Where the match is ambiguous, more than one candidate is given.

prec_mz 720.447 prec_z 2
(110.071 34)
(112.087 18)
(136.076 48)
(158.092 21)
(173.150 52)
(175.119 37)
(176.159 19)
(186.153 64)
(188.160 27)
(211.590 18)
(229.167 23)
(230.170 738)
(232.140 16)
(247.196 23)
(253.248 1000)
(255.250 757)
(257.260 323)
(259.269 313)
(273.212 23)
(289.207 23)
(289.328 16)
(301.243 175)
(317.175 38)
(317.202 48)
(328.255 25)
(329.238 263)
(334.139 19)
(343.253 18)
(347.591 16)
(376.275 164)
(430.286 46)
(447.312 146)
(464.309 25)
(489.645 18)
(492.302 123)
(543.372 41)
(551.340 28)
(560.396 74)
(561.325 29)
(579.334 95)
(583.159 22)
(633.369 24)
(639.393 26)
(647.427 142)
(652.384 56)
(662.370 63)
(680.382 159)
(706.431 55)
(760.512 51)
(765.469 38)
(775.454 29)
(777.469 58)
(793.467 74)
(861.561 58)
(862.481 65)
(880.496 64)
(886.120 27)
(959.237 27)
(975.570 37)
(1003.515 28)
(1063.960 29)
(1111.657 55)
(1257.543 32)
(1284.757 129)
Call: [TMT6plex]-VYSTISLAK[TMT6plex] 0.99
Modifications: a TMT 6/10/11-plex tag on the N-terminus and a TMT 6/10/11-plex tag on K9
Formula: C61[13C]8H116N12[15N]2O18
Matched intensity: 46%
Residues whose order the peaks leave open: none
Matched peaks: 136.08 -> imm. Y; 230.17 -> cleaved tag; 301.24 -> a1; 329.24 -> b1; 376.28 -> y1; 430.29 -> y2-NH3; 447.31 -> y2; 464.31 -> a2; 492.30 -> b2; 543.37 -> y3-NH3; 551.34 -> a3; 560.40 -> y3; 561.33 -> b3-H2O; 579.33 -> b3; 647.43 -> y4; 652.38 -> a4; 662.37 -> b4-H2O; 680.38 -> b4; 760.51 -> y5; 765.47 -> a5; 775.45 -> b5-H2O; 793.47 -> b5; 861.56 -> y6; 862.48 -> b6-H2O; 880.50 -> b6; 975.57 -> b7-H2O; 1111.66 -> y8

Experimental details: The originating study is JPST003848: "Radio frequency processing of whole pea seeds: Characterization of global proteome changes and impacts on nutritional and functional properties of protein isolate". Sample origin: Lathyrus oleraceus subsp. oleraceus. Sample details: material: seed protein isolate. Cleaved with trypsin. The instrument used was Q Exactive.